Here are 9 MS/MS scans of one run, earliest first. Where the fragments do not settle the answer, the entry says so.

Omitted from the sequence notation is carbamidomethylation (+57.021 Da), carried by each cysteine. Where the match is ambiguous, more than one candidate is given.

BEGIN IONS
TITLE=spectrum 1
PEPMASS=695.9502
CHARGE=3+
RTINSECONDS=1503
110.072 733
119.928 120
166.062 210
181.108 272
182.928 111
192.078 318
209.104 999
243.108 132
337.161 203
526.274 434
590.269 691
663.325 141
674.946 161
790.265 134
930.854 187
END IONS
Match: AHQGNAYEEDDEHPGM[+15.9949]NR
Match confidence: 0.60
Observed mass: 2084.829 Da
Fragment assignments: imm H 110.072; a2 181.108; b2 209.104; GNA internal 243.108; b3 337.161; y5-CH4SO 526.274; y5 590.269; y16-NH3^2 930.854

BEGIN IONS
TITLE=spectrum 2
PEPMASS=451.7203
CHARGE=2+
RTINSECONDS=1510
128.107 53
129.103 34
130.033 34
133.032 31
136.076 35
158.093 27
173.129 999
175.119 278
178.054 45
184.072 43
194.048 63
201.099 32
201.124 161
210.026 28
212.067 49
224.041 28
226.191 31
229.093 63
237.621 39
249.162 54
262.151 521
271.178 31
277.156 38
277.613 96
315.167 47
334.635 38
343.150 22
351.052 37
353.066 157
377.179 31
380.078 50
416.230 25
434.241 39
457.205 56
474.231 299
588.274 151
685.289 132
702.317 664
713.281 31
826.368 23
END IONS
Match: SINNPDSR
Match confidence: 0.99
Theoretical neutral mass: 901.4254 Da | Backbone bonds with an ion: 6 of 7 | Observed mass: 901.426 Da
Fragment assignments: y1-NH3 158.093; a2 173.129; y1 175.119; NN-CO internal 201.099; b2 201.124; NN internal 229.093; y4^2 237.621; y2 262.151; b3 315.167; y6-NH3^2 343.150; y3 377.179; y4-NH3 457.205; y4 474.231; y5 588.274; y6-NH3 685.289; y6 702.317

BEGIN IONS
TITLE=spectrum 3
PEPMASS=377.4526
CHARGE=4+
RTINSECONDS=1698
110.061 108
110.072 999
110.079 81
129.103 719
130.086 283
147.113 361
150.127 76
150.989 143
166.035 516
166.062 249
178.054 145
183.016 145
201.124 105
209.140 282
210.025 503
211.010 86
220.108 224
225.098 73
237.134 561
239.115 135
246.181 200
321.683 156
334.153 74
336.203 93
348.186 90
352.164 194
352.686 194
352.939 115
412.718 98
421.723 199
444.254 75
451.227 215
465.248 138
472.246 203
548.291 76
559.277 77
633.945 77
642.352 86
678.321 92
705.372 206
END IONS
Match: VHVDITHSEDKVK
Match confidence: 0.99
Theoretical neutral mass: 1505.7838 Da | Backbone bonds with an ion: 9 of 12 | Observed mass: 1505.781 Da
Fragment assignments: imm H 110.072; y1-H2O 129.103; y1-NH3 130.086; y1 147.113; a2 209.140; HS internal 225.098; b2 237.134; TH internal 239.115; y2 246.181; b3 336.203; HVD internal 352.164; y12^4 352.686; y12^4 iso1 352.939; y7-H2O^2 412.718; y7^2 421.723; b4 451.227; HVDI internal 465.248; y8^2 472.246; y6 705.372

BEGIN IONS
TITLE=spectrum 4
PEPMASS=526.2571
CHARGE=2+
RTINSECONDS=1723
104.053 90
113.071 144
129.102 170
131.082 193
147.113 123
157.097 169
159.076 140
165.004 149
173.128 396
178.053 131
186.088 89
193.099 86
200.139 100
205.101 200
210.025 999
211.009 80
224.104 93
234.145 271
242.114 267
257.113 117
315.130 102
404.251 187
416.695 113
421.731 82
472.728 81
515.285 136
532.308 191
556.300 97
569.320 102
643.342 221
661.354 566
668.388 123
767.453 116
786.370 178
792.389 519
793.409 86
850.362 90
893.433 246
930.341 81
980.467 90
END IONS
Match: ASTMEQGISK
Match confidence: 0.99
Theoretical neutral mass: 1050.5016 Da | Backbone bonds with an ion: 8 of 9 | Observed mass: 1050.500 Da
Fragment assignments: imm M 104.053; y1-H2O 129.102; a2 131.082; y1 147.113; b2 159.076; QG internal 186.088; y2 234.145; b3-H2O 242.114; EQG internal 315.130; y4 404.251; y5-NH3 515.285; y5 532.308; y6-H2O 643.342; y6 661.354; y7 792.389; y8 893.433; y9 980.467

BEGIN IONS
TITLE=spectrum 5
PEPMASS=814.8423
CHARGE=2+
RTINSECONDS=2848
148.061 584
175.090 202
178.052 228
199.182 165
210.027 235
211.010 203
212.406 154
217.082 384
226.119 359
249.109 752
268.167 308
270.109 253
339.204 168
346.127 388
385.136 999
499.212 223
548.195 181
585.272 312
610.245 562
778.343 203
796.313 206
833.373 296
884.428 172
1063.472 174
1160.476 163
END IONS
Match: DAPGDDPQPAVAMDTE
Match confidence: 0.90
Theoretical neutral mass: 1627.6672 Da | Backbone bonds with an ion: 4 of 15 | Observed mass: 1627.670 Da
Fragment assignments: y1 148.061; APG internal 226.119; y2 249.109; PAV internal 268.167; PGD internal 270.109; PAVA internal 339.204; y3-H2O 346.127; PGDD internal 385.136; PAVAMD internal 585.272; PGDDPQ internal 610.245; b8 796.313; y8 833.373; b11 1063.472

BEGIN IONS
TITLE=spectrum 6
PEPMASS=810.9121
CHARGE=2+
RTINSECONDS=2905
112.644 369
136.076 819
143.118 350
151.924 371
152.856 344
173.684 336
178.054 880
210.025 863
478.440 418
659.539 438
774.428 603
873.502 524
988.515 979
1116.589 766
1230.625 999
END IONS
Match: GIGYNQDVCNVILR
Match confidence: 0.90
Theoretical neutral mass: 1619.8090 Da | Backbone bonds with an ion: 5 of 13 | Observed mass: 1619.810 Da
Fragment assignments: imm Y 136.076; a2 143.118; y6 774.428; y7 873.502; y8 988.515; y9 1116.589; y10 1230.625

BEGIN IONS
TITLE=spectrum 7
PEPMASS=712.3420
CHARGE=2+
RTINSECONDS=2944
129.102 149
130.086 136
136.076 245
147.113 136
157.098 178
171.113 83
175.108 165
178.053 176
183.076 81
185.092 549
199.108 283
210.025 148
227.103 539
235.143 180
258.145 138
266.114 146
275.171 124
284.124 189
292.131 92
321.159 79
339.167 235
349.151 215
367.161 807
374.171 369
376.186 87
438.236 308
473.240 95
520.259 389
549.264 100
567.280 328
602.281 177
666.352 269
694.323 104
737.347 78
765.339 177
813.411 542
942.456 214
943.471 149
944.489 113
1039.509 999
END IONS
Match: [-17.0265]-QATTPEFVEYQK
Match confidence: 0.99
Theoretical neutral mass: 1422.6667 Da | Backbone bonds with an ion: 10 of 11 | Observed mass: 1422.669 Da
Fragment assignments: y1-H2O 129.102; y1-NH3 130.086; imm Y 136.076; y1 147.113; TP-CO internal 171.113; b2 183.076; TP internal 199.108; PE internal 227.103; y2-NH3 258.145; b3-H2O 266.114; y2 275.171; b3 284.124; YQ internal 292.131; b4-H2O 367.161; PEF internal 374.171; EFV internal 376.186; y3 438.236; PEFV internal 473.240; y8^2 520.259; y4-H2O 549.264; y4 567.280; PEFVE internal 602.281; y5 666.352; y6 813.411; y7 942.456; y8 1039.509

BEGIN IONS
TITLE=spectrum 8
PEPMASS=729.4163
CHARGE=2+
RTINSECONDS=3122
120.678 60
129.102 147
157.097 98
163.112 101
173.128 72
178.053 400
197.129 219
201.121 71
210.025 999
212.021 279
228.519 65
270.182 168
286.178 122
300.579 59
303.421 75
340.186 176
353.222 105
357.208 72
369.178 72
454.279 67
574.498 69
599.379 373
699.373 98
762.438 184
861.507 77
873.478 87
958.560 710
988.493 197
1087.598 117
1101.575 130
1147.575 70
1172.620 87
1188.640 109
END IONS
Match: GVLTEPVYPEIIK
Match confidence: 0.99
Theoretical neutral mass: 1456.8177 Da | Backbone bonds with an ion: 7 of 12 | Observed mass: 1456.818 Da
Fragment assignments: a2 129.102; b2 157.097; b3 270.182; PEI internal 340.186; b4-H2O 353.222; y5 599.379; PVYPEI internal 699.373; y6 762.438; y7 861.507; y8 958.560; y9 1087.598; y10 1188.640

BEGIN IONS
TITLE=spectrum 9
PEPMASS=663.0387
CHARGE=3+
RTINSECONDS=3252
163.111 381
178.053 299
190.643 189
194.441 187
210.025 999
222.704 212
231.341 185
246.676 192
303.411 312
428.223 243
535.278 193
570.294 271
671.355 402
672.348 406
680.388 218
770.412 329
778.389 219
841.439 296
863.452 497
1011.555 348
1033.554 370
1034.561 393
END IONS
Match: APQQPDLLLGLAVTAAHSGK
Match confidence: 0.90
Theoretical neutral mass: 1986.0898 Da | Backbone bonds with an ion: 8 of 19 | Observed mass: 1986.094 Da
Fragment assignments: y4 428.223; y6 570.294; y7 671.355; y8 770.412; y9 841.439; b8 863.452; y11 1011.555; b10 1033.554; b10 iso1 1034.561

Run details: The protein sample was treated with trypsin for digestion. Spectra were recorded on Q Exactive using HCD fragmentation.